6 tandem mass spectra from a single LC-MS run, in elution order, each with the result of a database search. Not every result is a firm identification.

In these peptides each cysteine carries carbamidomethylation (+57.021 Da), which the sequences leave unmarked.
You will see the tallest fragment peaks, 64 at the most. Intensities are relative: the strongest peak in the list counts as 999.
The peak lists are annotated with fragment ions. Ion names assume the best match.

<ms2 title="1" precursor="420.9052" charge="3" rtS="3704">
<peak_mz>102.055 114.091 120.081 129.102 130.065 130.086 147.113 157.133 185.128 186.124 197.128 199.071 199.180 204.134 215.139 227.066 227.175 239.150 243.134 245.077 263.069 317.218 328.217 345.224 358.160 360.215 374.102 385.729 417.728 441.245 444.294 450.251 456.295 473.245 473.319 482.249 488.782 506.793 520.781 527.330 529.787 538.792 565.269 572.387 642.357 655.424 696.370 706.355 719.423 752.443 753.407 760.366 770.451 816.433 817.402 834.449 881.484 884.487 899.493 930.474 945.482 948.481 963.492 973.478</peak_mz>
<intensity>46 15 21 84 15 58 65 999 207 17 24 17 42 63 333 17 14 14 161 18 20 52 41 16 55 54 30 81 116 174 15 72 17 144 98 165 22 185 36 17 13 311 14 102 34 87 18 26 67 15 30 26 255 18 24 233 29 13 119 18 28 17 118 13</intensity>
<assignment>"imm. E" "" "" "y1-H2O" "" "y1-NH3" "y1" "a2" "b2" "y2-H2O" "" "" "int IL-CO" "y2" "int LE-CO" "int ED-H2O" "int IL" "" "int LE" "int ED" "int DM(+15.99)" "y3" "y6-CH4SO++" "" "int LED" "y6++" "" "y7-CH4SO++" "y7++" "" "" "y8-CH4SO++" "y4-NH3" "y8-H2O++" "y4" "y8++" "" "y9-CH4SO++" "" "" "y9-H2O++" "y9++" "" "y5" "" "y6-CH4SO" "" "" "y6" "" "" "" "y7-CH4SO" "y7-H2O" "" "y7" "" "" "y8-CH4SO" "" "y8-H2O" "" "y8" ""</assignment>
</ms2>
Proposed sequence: AILEDM(+15.99)VRLGK
Confidence in the match: 99%
Not ruled out: nothing close

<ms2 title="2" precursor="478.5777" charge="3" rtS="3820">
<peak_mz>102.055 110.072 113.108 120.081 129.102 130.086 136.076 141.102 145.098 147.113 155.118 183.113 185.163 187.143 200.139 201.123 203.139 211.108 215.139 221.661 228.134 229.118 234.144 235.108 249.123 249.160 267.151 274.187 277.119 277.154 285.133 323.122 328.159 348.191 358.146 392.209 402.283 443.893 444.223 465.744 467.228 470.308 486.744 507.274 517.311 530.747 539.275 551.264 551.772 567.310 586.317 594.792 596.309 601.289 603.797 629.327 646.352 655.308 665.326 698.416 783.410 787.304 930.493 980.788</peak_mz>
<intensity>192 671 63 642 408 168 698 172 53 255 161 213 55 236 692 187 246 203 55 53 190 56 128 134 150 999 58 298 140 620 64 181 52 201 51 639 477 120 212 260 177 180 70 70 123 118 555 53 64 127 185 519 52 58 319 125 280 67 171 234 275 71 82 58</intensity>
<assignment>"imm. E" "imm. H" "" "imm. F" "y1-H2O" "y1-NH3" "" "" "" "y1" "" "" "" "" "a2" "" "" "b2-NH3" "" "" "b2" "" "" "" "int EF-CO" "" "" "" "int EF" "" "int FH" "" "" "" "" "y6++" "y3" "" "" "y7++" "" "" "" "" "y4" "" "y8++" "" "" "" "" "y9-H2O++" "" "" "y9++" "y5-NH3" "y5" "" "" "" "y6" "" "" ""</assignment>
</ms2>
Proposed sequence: NLEFFHEDVRK
Confidence in the match: 99%
Not ruled out: nothing close

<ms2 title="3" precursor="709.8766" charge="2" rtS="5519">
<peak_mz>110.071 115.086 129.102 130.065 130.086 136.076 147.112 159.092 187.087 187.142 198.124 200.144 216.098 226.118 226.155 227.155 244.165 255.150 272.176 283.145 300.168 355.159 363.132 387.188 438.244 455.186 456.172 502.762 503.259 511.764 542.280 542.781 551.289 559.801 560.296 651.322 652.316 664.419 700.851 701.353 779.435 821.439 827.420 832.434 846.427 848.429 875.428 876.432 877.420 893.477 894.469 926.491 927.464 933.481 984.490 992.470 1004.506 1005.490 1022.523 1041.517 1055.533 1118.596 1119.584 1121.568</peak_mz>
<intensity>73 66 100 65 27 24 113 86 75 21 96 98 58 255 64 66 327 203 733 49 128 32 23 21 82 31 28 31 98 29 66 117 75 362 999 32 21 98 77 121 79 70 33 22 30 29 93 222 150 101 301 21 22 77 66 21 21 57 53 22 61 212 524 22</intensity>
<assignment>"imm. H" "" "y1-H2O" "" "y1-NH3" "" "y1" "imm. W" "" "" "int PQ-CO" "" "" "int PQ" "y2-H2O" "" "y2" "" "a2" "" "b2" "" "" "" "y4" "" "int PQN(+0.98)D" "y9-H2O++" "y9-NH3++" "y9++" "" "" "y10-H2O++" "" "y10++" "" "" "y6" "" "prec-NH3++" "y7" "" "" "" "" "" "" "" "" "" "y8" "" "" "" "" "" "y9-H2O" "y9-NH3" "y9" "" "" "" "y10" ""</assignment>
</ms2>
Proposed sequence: WIPQN(+0.98)DLLGHPK
Confidence in the match: 75%
Not ruled out: WIPQ(+0.98)NDLLGHPK, 10%; WLPQ(+0.98)NDLLGHPK, 10%

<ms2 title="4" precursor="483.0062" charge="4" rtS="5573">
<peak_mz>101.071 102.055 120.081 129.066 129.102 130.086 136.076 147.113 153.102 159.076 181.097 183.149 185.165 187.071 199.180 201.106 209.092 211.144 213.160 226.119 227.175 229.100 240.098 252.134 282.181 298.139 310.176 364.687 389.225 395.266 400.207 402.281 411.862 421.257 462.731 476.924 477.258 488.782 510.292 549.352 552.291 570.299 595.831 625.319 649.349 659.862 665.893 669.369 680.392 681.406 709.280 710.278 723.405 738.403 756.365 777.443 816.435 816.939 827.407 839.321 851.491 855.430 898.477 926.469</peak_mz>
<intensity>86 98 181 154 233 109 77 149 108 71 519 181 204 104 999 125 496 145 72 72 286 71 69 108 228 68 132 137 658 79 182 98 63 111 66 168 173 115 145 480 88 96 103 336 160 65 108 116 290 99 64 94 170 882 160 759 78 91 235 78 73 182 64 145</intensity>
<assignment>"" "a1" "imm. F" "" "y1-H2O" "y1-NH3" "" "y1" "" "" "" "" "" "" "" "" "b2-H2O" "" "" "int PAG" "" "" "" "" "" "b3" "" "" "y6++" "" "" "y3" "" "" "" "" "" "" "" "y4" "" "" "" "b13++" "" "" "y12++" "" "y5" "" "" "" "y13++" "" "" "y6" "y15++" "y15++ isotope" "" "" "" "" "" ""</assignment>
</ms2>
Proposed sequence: EPAGEN(+0.98)GGRALVPMFVRK
Confidence in the match: 90%
Not ruled out: nothing close

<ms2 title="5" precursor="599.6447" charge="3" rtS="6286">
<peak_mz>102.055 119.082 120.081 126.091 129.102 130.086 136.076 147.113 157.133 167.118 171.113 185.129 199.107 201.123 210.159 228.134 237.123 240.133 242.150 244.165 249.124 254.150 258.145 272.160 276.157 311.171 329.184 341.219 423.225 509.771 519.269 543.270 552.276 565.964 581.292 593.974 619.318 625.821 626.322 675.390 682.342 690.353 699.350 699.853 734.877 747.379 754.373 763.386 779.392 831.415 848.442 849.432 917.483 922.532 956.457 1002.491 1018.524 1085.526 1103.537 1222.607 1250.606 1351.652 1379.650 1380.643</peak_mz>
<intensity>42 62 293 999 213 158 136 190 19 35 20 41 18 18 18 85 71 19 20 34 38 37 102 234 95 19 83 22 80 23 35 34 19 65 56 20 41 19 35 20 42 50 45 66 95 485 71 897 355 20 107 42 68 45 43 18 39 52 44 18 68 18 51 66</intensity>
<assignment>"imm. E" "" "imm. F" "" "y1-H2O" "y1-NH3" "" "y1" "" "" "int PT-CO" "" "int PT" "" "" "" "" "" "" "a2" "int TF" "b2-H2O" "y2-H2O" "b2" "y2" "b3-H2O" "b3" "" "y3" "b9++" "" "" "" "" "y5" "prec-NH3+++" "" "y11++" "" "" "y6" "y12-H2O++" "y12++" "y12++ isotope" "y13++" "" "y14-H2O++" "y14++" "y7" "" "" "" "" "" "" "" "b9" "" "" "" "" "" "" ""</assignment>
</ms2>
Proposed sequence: (+42.01)-TKGAFSRLDPTGTFEK
Confidence in the match: 95%
Not ruled out: nothing close

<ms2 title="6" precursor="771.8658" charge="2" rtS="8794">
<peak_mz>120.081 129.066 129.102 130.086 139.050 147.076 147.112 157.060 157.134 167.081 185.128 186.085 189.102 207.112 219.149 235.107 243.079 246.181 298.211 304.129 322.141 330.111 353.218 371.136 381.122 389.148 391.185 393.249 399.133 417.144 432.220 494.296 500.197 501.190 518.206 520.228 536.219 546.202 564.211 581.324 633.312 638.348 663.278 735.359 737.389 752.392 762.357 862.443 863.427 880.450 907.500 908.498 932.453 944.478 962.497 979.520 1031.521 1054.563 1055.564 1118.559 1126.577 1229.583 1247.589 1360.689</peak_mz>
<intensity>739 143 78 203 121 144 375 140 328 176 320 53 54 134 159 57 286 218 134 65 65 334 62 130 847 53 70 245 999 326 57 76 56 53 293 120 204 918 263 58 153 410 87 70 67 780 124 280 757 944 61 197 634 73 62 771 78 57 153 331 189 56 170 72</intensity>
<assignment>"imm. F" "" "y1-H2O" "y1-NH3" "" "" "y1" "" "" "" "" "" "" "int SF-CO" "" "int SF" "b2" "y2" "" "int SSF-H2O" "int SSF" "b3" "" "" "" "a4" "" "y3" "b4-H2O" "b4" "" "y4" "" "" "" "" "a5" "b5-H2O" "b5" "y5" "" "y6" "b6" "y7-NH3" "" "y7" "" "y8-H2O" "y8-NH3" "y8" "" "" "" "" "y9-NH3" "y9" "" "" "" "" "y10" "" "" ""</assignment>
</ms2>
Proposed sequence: (-17.03)-QMSSFVQNGSTFVK
Confidence in the match: 99%
Not ruled out: nothing close

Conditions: Sample organism: Homo sapiens. The sample: method: Q Exactive, LC-MS/MS. The enzyme used for digestion was trypsin. Method used for fragmentation: HCD.